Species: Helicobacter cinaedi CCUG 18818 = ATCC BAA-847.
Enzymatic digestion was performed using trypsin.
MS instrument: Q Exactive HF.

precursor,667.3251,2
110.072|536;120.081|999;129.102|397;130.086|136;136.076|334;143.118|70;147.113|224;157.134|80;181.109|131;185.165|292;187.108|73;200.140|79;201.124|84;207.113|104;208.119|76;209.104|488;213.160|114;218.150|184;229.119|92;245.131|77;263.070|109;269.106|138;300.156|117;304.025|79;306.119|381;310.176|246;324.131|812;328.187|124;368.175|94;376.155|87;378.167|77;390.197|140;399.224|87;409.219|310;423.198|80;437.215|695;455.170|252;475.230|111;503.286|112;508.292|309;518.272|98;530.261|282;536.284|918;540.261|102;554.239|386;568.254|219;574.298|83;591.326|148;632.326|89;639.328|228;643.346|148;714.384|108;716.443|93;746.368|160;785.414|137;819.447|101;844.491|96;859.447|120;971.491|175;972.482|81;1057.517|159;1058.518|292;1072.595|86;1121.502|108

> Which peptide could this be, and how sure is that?
GAFSGEAAIGYYK
Confidence in the match: almost certain, 99%

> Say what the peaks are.
120.081	F immonium
129.102	y1-H2O
136.076	Y immonium
1058.518	y10
530.261	y4
310.176	y2
147.113	y1
971.491	y9
643.346	y5
785.414	y7
130.086	y1-NH3
714.384	y6

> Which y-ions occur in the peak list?
y1, y2, y4, y5, y6, y7, y9 and y10.